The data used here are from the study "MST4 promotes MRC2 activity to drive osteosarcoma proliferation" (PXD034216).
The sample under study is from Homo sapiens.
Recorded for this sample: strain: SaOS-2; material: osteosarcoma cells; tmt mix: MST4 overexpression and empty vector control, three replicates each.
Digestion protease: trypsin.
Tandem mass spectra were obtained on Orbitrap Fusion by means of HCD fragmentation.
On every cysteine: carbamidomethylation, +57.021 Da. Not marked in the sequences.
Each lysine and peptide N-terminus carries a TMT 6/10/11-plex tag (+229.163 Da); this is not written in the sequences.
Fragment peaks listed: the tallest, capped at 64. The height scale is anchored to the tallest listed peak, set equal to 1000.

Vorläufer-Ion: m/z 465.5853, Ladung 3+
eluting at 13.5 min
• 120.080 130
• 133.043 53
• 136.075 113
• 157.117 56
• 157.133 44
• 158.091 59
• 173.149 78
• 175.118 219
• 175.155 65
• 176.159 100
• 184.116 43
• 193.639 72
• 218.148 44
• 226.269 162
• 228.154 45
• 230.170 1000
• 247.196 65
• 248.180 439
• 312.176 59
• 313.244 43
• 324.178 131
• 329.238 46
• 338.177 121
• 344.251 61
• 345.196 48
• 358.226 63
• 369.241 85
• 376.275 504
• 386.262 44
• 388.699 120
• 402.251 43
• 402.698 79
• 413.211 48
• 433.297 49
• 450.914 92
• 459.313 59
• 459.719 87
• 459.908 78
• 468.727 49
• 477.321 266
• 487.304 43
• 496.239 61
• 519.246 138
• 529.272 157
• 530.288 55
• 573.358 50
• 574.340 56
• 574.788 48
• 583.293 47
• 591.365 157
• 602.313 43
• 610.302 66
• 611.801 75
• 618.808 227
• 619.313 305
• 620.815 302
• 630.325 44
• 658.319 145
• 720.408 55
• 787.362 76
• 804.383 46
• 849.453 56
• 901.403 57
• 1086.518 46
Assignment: RCEENTK, very high, 99%
Mods: only the fixed ones
Molecular formula: C51[13C]8H101N15[15N]2O19S
Cleavages seen: 6 of 6
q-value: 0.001
Source protein: SEC14-like protein 1 (SEC14L1, Q92503)
Species: Homo sapiens
Neutral mass: 1393.734 Da
Ion assignments: whole tag 230.170; y1 376.275; y2 477.321; y3 591.365; b2-NH3 529.272; b3-NH3 658.319; b3 2+ 338.177; b5 2+ 459.719; b4 2+ 402.698; precursor-NH3 3+ 459.908; b4-NH3 787.362; b1 2+ 193.639; y6-H2O 2+ 496.239; y2-H2O 459.313; b5-NH3 901.403; y3-NH3 574.340; y5 849.453; y4 720.408; immonium C(cam) 133.043; y3-H2O 573.358; b4 804.383